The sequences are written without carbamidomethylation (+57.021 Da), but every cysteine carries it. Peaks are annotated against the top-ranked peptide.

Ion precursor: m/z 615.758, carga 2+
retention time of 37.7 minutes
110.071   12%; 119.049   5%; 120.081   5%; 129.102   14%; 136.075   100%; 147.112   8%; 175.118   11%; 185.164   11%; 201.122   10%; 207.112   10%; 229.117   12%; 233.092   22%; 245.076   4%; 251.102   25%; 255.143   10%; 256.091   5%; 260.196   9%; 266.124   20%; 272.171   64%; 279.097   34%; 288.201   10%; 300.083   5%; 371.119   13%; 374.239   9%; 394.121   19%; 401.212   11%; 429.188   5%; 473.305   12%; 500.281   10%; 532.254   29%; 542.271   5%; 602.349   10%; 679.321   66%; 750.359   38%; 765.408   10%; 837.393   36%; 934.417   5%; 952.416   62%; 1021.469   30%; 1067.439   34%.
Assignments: 175.12 y(1), 272.17 y(2), 401.21 y(3), 532.25 y(4), 679.32 y(5), 750.36 y(6), 837.39 y(7), 952.42 y(8), 1067.44 y(9), 279.10 b(2), 394.12 b(3), 255.14 y(2)-NH3, 251.10 a(2), 120.08 immonium F, 136.08 immonium Y
Candidate: YDDSAFMEPR (99%)
Share of listed intensity explained: 67%
Neutral mass: 1229.501 Da

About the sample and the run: Origin (species): Homo sapiens. Acquired with HCD fragmentation.